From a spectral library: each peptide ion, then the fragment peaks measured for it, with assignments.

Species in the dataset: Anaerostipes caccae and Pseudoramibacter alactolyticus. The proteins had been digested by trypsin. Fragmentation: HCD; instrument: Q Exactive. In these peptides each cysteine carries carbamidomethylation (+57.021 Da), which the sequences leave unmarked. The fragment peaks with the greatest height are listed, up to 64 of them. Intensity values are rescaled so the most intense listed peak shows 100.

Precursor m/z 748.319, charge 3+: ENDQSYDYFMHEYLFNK
mz 169.10 intensity 31
mz 181.06 intensity 37
mz 186.09 intensity 31
mz 199.07 intensity 42
mz 200.14 intensity 24
mz 201.12 intensity 23
mz 209.06 intensity 26
mz 223.11 intensity 51
mz 226.08 intensity 100 ann b2-H2O
mz 226.12 intensity 56
mz 228.13 intensity 61
mz 244.09 intensity 67 ann b2
mz 244.13 intensity 22 ann y2-NH3
mz 261.16 intensity 88 ann y2
mz 279.10 intensity 29 ann int YD
mz 313.11 intensity 23
mz 323.10 intensity 59
mz 341.11 intensity 99 ann b3-H2O
mz 355.16 intensity 24
mz 358.14 intensity 37 ann int NDQ
mz 366.13 intensity 23
mz 408.22 intensity 44 ann y3
mz 434.23 intensity 30
mz 475.74 intensity 43 ann y7^2+
mz 506.27 intensity 25
mz 521.31 intensity 27 ann y4
mz 541.26 intensity 27 ann y8^2+
mz 556.20 intensity 24 ann b5-H2O
mz 614.79 intensity 26 ann y9^2+
mz 644.35 intensity 35
mz 647.34 intensity 27
mz 648.35 intensity 26
mz 684.37 intensity 49 ann y5
mz 696.34 intensity 25 ann y10^2+
mz 696.82 intensity 34
mz 707.02 intensity 25
mz 708.27 intensity 31
mz 712.70 intensity 27
mz 753.84 intensity 78 ann y11^2+
mz 813.42 intensity 55 ann y6
mz 814.44 intensity 64
mz 819.46 intensity 37
mz 835.36 intensity 36 ann y12^2+
mz 835.88 intensity 61
mz 838.45 intensity 23
mz 838.94 intensity 42
mz 866.45 intensity 29
mz 874.47 intensity 37
mz 875.46 intensity 34
mz 878.89 intensity 62 ann y13^2+
mz 885.50 intensity 28
mz 932.50 intensity 26
mz 934.40 intensity 37 ann y14-NH3^2+
mz 950.47 intensity 79 ann y7
mz 986.38 intensity 28
mz 988.56 intensity 25
mz 1000.43 intensity 31 ann y15^2+
mz 1013.55 intensity 29
mz 1073.39 intensity 24
mz 1081.51 intensity 70 ann y8
mz 1228.59 intensity 78 ann y9
mz 1349.56 intensity 33
mz 1350.61 intensity 24
mz 1506.66 intensity 31 ann y11
Reliability: secure

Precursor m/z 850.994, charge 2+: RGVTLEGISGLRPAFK
mz 120.08 intensity 2 ann immonium F
mz 129.10 intensity 1 ann y1-H2O
mz 147.11 intensity 2 ann y1
mz 157.11 intensity 3
mz 169.10 intensity 2 ann int PA
mz 169.11 intensity 1
mz 223.43 intensity 1
mz 276.83 intensity 1
mz 280.69 intensity 2
mz 294.18 intensity 3 ann y2
mz 304.45 intensity 2
mz 306.95 intensity 1
mz 397.22 intensity 2 ann b4-NH3
mz 462.27 intensity 8 ann y4
mz 547.28 intensity 2
mz 595.54 intensity 2
mz 601.34 intensity 2 ann y5-NH3
mz 606.36 intensity 3
mz 611.85 intensity 2 ann b12-NH3^2+
mz 620.36 intensity 18 ann b12^2+
mz 639.35 intensity 3 ann b6-NH3
mz 656.37 intensity 8 ann b6
mz 704.89 intensity 2
mz 713.40 intensity 4 ann b7
mz 763.94 intensity 3 ann y15-H2O^2+
mz 777.94 intensity 6 ann b15^2+
mz 778.43 intensity 11
mz 786.44 intensity 3
mz 786.95 intensity 100
mz 821.47 intensity 3
mz 826.47 intensity 2 ann b8
mz 828.98 intensity 5
mz 833.47 intensity 3
mz 841.98 intensity 14 ann precursor-H2O^2+
mz 842.48 intensity 63 ann precursor-NH3^2+
mz 1045.62 intensity 10 ann y10
mz 1083.61 intensity 4 ann b11
mz 1174.66 intensity 3 ann y11
mz 1222.69 intensity 5 ann b12-NH3
mz 1239.72 intensity 3 ann b12
mz 1287.73 intensity 2 ann y12
mz 1288.77 intensity 2
mz 1388.82 intensity 2
mz 1544.86 intensity 5 ann y15
mz 1545.89 intensity 3
mz 1642.94 intensity 3
Reliability: secure

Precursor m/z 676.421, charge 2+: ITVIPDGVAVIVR
mz 101.07 intensity 5
mz 102.06 intensity 6
mz 104.05 intensity 3
mz 110.07 intensity 7
mz 120.08 intensity 10
mz 129.10 intensity 13
mz 130.09 intensity 2
mz 136.08 intensity 15
mz 143.12 intensity 3
mz 147.11 intensity 6
mz 152.07 intensity 2
mz 157.13 intensity 2
mz 159.08 intensity 2
mz 169.13 intensity 2
mz 173.13 intensity 4 ann int TV-CO
mz 175.12 intensity 6 ann y1
mz 183.11 intensity 3 ann int TV-H2O
mz 183.15 intensity 2
mz 185.16 intensity 7 ann int VI-CO
mz 187.14 intensity 7 ann a2
mz 197.13 intensity 27 ann b2-H2O
mz 198.09 intensity 2
mz 199.18 intensity 2
mz 200.14 intensity 3
mz 201.12 intensity 7 ann int TV
mz 213.09 intensity 2 ann int PD
mz 213.16 intensity 3 ann int VI
mz 215.14 intensity 16 ann b2
mz 216.10 intensity 2
mz 228.13 intensity 7 ann int GVA
mz 229.12 intensity 2
mz 242.15 intensity 7
mz 249.16 intensity 3
mz 251.10 intensity 2
mz 251.18 intensity 2
mz 296.20 intensity 63 ann b3-H2O
mz 311.17 intensity 4
mz 314.21 intensity 16 ann b3
mz 323.17 intensity 2
mz 329.18 intensity 2
mz 341.18 intensity 2
mz 355.23 intensity 5
mz 371.20 intensity 3
mz 399.30 intensity 7
mz 410.24 intensity 2
mz 463.28 intensity 23 ann y9^2+
mz 519.82 intensity 2 ann y10^2+
mz 539.28 intensity 4 ann int PDGVAV
mz 557.37 intensity 3 ann y5
mz 674.37 intensity 7
mz 713.47 intensity 21 ann y7
mz 745.39 intensity 4
mz 816.44 intensity 3
mz 828.50 intensity 17 ann y8
mz 829.48 intensity 2
mz 907.52 intensity 2
mz 908.51 intensity 5 ann y9-NH3
mz 923.43 intensity 2
mz 925.55 intensity 100 ann y9
mz 926.38 intensity 2
mz 945.46 intensity 2
mz 1038.63 intensity 3 ann y10
mz 1074.55 intensity 5
mz 1137.68 intensity 4
Reliability: secure